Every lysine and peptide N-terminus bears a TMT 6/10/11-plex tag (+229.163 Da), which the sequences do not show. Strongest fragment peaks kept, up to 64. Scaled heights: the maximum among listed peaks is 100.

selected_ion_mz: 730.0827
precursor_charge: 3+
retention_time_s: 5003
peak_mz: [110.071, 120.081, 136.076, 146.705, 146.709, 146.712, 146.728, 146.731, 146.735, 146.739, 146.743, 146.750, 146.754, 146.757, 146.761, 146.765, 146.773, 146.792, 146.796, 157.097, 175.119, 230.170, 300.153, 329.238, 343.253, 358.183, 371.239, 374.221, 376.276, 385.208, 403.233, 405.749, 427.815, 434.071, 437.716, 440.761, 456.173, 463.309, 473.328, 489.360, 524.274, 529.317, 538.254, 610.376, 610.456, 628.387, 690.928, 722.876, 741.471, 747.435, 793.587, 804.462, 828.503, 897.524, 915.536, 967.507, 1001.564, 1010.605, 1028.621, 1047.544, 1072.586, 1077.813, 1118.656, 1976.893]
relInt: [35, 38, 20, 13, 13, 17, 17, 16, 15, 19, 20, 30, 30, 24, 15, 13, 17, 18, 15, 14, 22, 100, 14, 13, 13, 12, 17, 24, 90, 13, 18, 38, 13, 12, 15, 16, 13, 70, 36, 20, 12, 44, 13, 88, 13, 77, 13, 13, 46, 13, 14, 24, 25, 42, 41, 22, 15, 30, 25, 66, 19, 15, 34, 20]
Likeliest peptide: VAEVLSSLLGGEGHFSK, 0.99
Modifications: only the fixed ones; Molecular formula: C93[13C]8H164N22[15N]2O29; Monoisotopic mass: 2187.2305 Da; Intensity explained: 54%; Bond coverage: 13 of 16; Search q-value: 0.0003; Protein match: FAST kinase domain-containing protein 2, mitochondrial (FASTKD2, Q9NYY8); Species: Homo sapiens
Fragment matches: 376.28: y1, 463.31: y2, 610.38: y3, 747.44: y4, 374.22: y4(2+), 804.46: y5, 1047.54: y8, 524.27: y8(2+), 329.24: b1, 529.32: b3, 628.39: b4, 741.47: b5, 828.50: b6, 915.54: b7, 1028.62: b8, 897.52: b7-H2O, 1010.61: b8-H2O, 300.15: AEV internal, 110.07: imm(H), 120.08: imm(F), 230.17: intact tag

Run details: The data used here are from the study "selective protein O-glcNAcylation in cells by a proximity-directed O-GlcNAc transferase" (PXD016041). The specimen is from Homo sapiens. The study tests whether fusing a nanobody (against GFP or the EPEA tag) to a truncated O-GlcNAc transferase, OGT(4), directs O-GlcNAc onto selected target proteins in human cells without broadly changing global O-GlcNAc levels. Chemical proteomics and glycoproteomics compare nanobody-OGT(4) with global O-GlcNAc elevation. For digestion, trypsin was used. Spectra were acquired by HCD fragmentation; the instrument was LTQ Orbitrap.